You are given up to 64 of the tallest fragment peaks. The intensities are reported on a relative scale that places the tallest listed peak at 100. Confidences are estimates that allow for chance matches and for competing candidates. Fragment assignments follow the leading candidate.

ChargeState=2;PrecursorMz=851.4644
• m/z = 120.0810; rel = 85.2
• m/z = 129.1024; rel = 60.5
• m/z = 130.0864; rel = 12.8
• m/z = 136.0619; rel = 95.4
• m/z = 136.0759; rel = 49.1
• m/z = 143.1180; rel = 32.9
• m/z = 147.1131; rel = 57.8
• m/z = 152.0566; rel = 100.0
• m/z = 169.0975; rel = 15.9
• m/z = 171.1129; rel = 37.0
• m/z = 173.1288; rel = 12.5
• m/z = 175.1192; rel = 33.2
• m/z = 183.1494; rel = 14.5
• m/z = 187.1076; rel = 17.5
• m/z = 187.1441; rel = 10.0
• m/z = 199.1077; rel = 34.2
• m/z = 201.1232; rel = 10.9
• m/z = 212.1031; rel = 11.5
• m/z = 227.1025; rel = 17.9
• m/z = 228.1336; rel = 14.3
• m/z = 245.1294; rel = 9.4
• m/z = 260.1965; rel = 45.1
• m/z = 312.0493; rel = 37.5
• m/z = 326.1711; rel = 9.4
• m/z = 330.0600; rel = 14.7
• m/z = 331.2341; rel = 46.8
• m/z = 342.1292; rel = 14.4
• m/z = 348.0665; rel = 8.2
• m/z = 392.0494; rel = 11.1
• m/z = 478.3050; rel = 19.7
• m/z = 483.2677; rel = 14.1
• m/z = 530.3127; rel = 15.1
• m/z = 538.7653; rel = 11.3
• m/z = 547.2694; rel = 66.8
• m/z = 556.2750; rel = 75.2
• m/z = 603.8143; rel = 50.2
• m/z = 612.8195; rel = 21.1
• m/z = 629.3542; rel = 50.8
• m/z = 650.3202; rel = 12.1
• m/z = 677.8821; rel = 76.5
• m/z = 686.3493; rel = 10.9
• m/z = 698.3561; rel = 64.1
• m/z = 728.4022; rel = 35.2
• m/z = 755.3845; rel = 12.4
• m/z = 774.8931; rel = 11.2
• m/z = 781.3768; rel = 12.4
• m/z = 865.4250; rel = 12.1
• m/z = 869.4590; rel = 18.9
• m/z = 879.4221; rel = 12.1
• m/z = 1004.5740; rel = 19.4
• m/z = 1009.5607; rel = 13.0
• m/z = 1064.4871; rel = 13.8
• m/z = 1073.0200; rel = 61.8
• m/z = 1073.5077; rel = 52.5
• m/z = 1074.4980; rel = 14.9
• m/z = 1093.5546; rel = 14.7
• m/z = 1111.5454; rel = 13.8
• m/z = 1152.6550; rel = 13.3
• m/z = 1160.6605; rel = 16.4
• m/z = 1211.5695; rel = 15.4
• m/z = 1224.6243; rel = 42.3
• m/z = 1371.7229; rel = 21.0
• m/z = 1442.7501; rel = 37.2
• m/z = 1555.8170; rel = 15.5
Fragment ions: none
Peptide call: no peptide assigned

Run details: Sample organism: Caulobacter vibrioides NA1000. Sample details: strain: NA1000; material: cells; genotype: wild type; time: exponential phase; medium: PYE; extract: SCX fraction, IMAC phosphopeptide enrichment. Proteolytic enzyme: trypsin. Peptides were fragmented with HCD and the spectra were recorded on Q Exactive.